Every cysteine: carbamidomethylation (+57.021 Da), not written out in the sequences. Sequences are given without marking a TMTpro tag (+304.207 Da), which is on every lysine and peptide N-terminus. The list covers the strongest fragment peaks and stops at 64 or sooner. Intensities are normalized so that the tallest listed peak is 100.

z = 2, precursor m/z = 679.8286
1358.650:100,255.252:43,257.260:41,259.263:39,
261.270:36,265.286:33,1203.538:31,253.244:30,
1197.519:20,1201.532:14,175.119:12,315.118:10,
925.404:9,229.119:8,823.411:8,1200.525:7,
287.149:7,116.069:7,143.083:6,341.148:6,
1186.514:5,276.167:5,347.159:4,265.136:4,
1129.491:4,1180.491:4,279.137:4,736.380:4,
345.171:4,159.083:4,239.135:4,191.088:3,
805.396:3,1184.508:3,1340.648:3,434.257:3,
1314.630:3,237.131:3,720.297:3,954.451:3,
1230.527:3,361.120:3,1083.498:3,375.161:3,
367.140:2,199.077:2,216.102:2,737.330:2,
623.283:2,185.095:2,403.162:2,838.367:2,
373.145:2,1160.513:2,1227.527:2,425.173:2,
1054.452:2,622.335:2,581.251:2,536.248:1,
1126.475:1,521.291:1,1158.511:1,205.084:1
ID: ESTNSMETR
Confidence: 0.90
Formula: C47[13C]7H92N14[15N]2O22S | Mass error: -3.1 ppm | Matched intensity: 28% | Backbone bonds with an ion: 8 of 8 | Order not fixed by the main ion series: none
Ions assigned: y(1) 175.119, y(2) 276.167, b(1) 434.257, b(2) 521.291, y(4) 536.248, b(3) 622.335, y(5) 623.283, y(6)-NH3 720.297, b(4) 736.380, y(6) 737.330, b(5)-H2O 805.396, b(5) 823.411, y(7) 838.367, y(8) 925.404, b(6) 954.451, b(7) 1083.498, parent 1358.650

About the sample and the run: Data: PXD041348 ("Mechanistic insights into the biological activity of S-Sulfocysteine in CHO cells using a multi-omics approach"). The sample comes from Cricetulus griseus. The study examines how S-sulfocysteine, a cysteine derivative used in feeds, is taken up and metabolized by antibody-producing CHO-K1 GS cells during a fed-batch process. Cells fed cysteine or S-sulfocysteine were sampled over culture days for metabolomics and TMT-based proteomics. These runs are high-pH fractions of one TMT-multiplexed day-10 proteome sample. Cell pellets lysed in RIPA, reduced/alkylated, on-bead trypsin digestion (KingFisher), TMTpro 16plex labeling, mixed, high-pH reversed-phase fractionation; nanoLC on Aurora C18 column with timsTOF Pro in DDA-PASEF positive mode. Conditions of this sample: run type: fraction series; strain: CHO-K1 GS; material: cells; extract: tryptic peptides, high pH reversed-phase fraction; fraction: fraction 1. Protease for the digest: trypsin. The spectra were recorded on timsTOF Pro.